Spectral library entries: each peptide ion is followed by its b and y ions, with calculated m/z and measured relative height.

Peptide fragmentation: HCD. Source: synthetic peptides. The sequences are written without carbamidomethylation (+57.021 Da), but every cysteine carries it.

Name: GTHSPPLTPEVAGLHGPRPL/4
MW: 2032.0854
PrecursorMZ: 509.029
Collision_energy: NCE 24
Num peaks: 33
159.08 1 b2
229.15 7 y2
240.61 6 b5²⁺
289.14 49 b6²⁺
296.14 11 b3
338.70 20 y6²⁺
345.68 23 b7²⁺
383.17 29 b4
396.21 121 b8²⁺
414.90 740 y12³⁺
423.75 7 y8²⁺
444.73 3 b9²⁺
448.59 76 y13³⁺
459.27 32 y9²⁺
480.22 12 b5
482.31 20 y4
486.28 2 y14³⁺
508.80 127 y10²⁺
539.33 72 y5
558.79 3 b11²⁺
573.32 69 y11²⁺
577.27 5 b6
594.31 4 b12²⁺
621.85 999 y12²⁺
672.38 101 y13²⁺
676.39 31 y6
690.36 132 b7
728.92 8 y14²⁺
789.47 3 y7
791.40 121 b8
846.49 21 y8
917.53 17 y9
1016.60 6 y10

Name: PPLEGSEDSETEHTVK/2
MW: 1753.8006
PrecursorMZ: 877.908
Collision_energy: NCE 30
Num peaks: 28
147.11 48 y1
195.11 48 b2
246.18 42 y2
308.20 134 b3
347.23 250 y3
437.24 271 b4
484.29 382 y4
581.29 38 b6
659.79 44 y12²⁺
704.80 524 b13²⁺
710.34 52 b7
714.38 102 y6
724.31 49 y13²⁺
755.32 999 b14²⁺
780.85 41 y14²⁺
804.85 312 b15²⁺
825.36 302 b8
829.38 980 y15²⁺
930.45 280 y8
1041.44 101 b10
1045.48 121 y9
1261.55 37 y11
1271.53 260 b12
1318.58 244 y12
1408.59 127 b13
1447.62 165 y13
1560.70 128 y14
1657.76 41 y15

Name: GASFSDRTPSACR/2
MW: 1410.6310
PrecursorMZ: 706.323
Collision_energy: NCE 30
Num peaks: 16
129.07 25 b2
175.12 230 y1
216.10 100 b3
335.15 13 y2
424.21 999 y7²⁺
493.22 16 y4
565.23 25 b6
590.27 305 y5
598.78 25 y10²⁺
642.29 52 y11²⁺
691.32 277 y6
721.33 72 b7
822.37 87 b8
1049.48 22 y9
1077.50 97 b11
1237.53 117 b12

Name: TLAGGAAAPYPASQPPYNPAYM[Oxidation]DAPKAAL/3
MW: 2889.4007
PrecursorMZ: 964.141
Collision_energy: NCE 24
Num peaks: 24
215.14 51 b2
286.18 24 b3
471.26 24 b6
499.32 113 y5
542.29 67 b7
570.36 22 y6
582.29 96 y11²⁺
613.33 151 b8
639.31 16 y12²⁺
685.39 19 y7
710.38 20 b9
817.90 999 y15²⁺
832.42 29 y8
873.45 188 b10
995.49 33 y9
1009.49 91 y19²⁺
1041.54 46 b12
1128.57 25 b13
1139.55 134 y21²⁺
1163.58 119 y11
1256.63 173 b14
1277.62 48 y12
1537.74 65 y14
1634.79 205 y15

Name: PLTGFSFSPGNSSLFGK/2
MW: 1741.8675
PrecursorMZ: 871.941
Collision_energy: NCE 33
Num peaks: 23
147.11 151 y1
204.13 383 y2
211.14 840 b2
312.19 354 b3
351.20 585 y3
369.21 213 b4
453.74 36 y9²⁺
464.29 152 y4
516.28 177 b5
551.32 141 y5
603.31 134 b6
638.35 120 y6
750.38 77 b7
752.39 45 y7
809.42 130 y8
837.41 106 b8
906.47 999 y9
993.50 494 y10
1140.57 220 y11
1227.60 340 y12
1374.67 116 y13
1431.69 172 y14
1532.74 205 y15

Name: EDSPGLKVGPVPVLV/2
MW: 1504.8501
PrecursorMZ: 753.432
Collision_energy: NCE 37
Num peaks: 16
118.09 75 y1
231.17 999 y2
245.08 233 b2
332.11 123 b3
427.29 553 y4
429.16 64 b4
486.18 79 b5
490.76 56 b10²⁺
588.82 86 b12²⁺
599.27 155 b6
727.36 68 b7
826.43 242 b8
883.45 150 b9
980.50 73 b10
1079.57 443 b11
1275.69 78 b13